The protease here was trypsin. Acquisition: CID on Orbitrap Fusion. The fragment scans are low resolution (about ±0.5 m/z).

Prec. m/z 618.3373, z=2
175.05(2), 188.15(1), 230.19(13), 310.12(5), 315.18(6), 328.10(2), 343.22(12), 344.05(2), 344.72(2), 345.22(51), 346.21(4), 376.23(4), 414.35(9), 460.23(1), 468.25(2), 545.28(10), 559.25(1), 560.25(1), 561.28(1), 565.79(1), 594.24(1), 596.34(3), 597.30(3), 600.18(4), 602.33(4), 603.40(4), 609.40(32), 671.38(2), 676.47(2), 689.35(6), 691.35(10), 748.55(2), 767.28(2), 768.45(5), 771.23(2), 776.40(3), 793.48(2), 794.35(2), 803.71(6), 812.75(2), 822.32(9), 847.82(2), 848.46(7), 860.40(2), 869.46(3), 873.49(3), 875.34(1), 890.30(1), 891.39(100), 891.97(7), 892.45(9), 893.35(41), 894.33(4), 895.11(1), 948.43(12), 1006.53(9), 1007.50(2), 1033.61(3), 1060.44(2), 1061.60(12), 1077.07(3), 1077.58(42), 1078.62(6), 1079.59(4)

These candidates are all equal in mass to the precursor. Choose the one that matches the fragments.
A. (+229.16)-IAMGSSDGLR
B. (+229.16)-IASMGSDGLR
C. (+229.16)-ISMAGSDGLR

A; (+229.16)-IAMGSSDGLR. The counts of b and y ions that match are 15 for A, 12 for B and 11 for C.

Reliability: 99%
Fragment ions:
891.39	b7
345.22	y3
893.35	y9
609.40	precursor-H2O 2+
1061.60	b9
948.43	b8
343.22	b1
545.28	b3
691.35	y7
414.35	b2
822.32	y8
315.18	a1
689.35	b5
602.33	b4
894.33	y9 M+1
776.40	b6
873.49	b7-H2O
1033.61	a9
671.38	b5-H2O
328.10	y3-NH3
175.05	y1
460.23	y4